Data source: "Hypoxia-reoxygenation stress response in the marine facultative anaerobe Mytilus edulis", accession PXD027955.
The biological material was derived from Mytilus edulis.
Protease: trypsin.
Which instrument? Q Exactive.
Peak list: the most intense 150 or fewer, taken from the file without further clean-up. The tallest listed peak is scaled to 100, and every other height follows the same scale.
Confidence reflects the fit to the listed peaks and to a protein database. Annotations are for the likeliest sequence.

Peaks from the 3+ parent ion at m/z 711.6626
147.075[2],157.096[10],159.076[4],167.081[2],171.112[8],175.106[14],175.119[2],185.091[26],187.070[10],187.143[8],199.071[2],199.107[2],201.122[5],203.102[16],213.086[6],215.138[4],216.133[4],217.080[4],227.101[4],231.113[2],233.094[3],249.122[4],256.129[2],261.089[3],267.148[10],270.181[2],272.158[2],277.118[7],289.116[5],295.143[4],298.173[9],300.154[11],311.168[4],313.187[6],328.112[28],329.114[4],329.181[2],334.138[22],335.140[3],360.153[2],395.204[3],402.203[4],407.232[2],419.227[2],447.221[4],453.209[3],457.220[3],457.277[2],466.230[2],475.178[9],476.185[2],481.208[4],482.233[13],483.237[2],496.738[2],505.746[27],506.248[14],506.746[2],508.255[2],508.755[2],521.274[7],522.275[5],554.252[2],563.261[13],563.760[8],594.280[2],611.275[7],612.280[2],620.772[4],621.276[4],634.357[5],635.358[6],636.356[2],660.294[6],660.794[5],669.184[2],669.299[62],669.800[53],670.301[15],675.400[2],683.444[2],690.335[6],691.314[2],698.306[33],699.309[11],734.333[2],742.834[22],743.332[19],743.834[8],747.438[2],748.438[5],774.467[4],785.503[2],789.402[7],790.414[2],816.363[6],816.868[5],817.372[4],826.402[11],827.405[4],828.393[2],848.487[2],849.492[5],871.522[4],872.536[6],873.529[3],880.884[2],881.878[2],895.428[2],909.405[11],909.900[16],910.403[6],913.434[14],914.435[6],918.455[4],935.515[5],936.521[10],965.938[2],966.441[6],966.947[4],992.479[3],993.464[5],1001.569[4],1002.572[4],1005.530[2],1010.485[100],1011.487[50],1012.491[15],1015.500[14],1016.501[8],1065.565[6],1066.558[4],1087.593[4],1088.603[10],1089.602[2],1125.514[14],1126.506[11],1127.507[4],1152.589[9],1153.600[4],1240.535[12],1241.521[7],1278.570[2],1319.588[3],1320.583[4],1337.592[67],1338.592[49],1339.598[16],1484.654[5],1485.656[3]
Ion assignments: {"175.119": "y1 +R", "395.204": "y3 +YG", "482.233": "y4 +S", "611.275": "y5 +E", "698.306": "y6 +S", "826.402": "y7 +K", "913.434": "y8 +S", "457.220": "y8 2+", "1010.485": "y9 +P", "505.746": "y9 2+", "1125.514": "y10 +D", "563.261": "y10 2+", "1240.535": "y11 +D", "620.772": "y11 2+", "1337.592": "y12 +P", "669.299": "y12 2+", "1484.654": "y13 +F", "742.834": "y13 2+", "816.363": "y14 2+ +F", "880.884": "y15 2+ +E", "909.405": "y16 2+ +G", "965.938": "y17 2+ +L", "203.102": "b2 +TT", "895.428": "y8-H2O", "992.479": "y9-H2O", "993.464": "y9-NH3", "496.738": "y9-H2O 2+", "554.252": "y10-H2O 2+", "1319.588": "y12-H2O", "660.294": "y12-H2O 2+", "185.091": "b2-H2O", "298.173": "b3-H2O", "175.106": "a2", "159.076": "GE-CO internal", "171.112": "LG internal", "187.070": "GE internal", "187.143": "TL-CO internal", "199.071": "SE-H2O internal", "213.086": "PD internal", "215.138": "TL internal", "216.133": "SK internal", "217.080": "SE internal", "249.122": "EF-CO internal", "267.148": "FF-CO internal", "272.158": "TLG internal", "277.118": "EF internal", "295.143": "FF internal", "300.154": "LGE internal", "313.187": "PSK internal", "328.112": "PDD internal", "334.138": "GEF internal", "360.153": "FPD internal", "447.221": "LGEF internal", "475.178": "FPDD internal", "481.208": "GEFF internal", "329.114": "PDD internal isotope", "335.140": "GEF internal isotope", "476.185": "FPDD internal isotope", "483.237": "y4 isotope", "506.248": "y9 2+ isotope", "506.746": "y9 2+ 2nd isotope", "563.760": "y10 2+ isotope", "612.280": "y5 isotope", "621.276": "y11 2+ isotope", "660.794": "y12-H2O 2+ isotope", "669.800": "y12 2+ isotope", "670.301": "y12 2+ 2nd isotope", "699.309": "y6 isotope", "743.332": "y13 2+ isotope", "743.834": "y13 2+ 2nd isotope", "816.868": "y14 2+ isotope", "817.372": "y14 2+ 2nd isotope", "827.405": "y7 isotope", "909.900": "y16 2+ isotope", "910.403": "y16 2+ 2nd isotope", "914.435": "y8 isotope", "1011.487": "y9 isotope", "1012.491": "y9 2nd isotope", "1320.583": "y12-H2O isotope", "1338.592": "y12 isotope", "1339.598": "y12 2nd isotope", "1485.656": "y13 isotope"}
Suggested sequence: TTLGEFFPDDPSKSESYGR (very high, 99%)
Formula: C94H137N23O34
Calculated monoisotopic mass: 2131.9698 Da
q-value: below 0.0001
Order taken from the database: Y17-G18
Likely also present: VGLSESTLLNM(+15.99)LK (2+), giving b2 157.096, b3 270.181, y3 407.232, y4 521.274, y5 634.357, y6 747.438, y7 848.487, y8 935.515